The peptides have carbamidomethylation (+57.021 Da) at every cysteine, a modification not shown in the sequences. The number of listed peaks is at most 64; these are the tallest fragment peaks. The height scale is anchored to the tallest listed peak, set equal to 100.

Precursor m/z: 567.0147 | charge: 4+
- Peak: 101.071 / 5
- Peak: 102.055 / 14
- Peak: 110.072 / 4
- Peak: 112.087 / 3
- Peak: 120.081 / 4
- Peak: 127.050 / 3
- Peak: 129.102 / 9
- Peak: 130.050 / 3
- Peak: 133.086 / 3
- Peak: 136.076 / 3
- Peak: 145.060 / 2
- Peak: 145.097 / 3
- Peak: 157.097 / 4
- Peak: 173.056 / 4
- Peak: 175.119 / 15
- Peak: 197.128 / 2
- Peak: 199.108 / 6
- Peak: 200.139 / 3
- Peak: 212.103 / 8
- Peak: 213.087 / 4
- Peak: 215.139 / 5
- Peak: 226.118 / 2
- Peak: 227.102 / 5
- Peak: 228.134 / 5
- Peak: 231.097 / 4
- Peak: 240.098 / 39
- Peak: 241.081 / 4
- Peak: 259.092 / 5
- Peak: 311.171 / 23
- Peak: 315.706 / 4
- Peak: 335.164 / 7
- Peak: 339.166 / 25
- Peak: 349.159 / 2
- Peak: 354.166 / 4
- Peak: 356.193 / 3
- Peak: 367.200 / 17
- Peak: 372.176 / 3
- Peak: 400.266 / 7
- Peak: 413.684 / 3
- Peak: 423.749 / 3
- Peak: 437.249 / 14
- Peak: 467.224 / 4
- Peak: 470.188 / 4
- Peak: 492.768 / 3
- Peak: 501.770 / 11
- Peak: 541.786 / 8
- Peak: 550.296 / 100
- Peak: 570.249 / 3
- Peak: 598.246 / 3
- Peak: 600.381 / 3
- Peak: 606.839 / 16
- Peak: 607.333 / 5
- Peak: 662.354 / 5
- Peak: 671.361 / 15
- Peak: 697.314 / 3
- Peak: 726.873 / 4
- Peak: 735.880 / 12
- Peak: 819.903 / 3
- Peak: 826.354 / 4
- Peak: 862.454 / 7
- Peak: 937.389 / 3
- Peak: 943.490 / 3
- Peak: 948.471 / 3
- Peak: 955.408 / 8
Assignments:
y1 175.119
y5²⁺ 315.706
y7²⁺ 437.249
y8²⁺ 501.770
y9²⁺ 550.296
y9³⁺ 367.200
y10²⁺ 606.839
y11²⁺ 671.361
y12²⁺ 735.880
b2 157.097
y8-H2O²⁺ 492.768
y9-NH3²⁺ 541.786
y11-H2O²⁺ 662.354
y12-H2O²⁺ 726.873
y15-H3PO4²⁺ 862.454
y17-H3PO4²⁺ 948.471
b8-H3PO4 697.314
b9-H3PO4 826.354
b10-H3PO4 955.408
a2 129.102
int. GD-CO 145.060
int. GD 173.056
int. PE-CO 199.108
int. PE 227.102
int. EE-CO 231.097
int. EE-H2O 241.081
int. EE 259.092
int. EEI-H2O 354.166
int. EEI 372.176
int. PENE 470.188
immonium E 102.055
immonium R-NH3 112.087
Putative IDs:
1. VGDGDLS[+79.9663]AEEIPENEVSLRR | 99%
Modified residues: phosphorylation on S7 | Formula: C90H150N27O39P | Precursor error: -1.1 ppm | Intensity explained: 62% | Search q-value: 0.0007 | Observed mass: 2264.030 Da

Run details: Sampled organism(s): Homo sapiens. Recorded for this sample: health: multiple myeloma; strain: AMO-1; extract: phosphopeptide enrichment (Fe3+-IMAC). The digesting enzyme was trypsin. Spectra were acquired by HCD fragmentation; the instrument was Q Exactive Plus.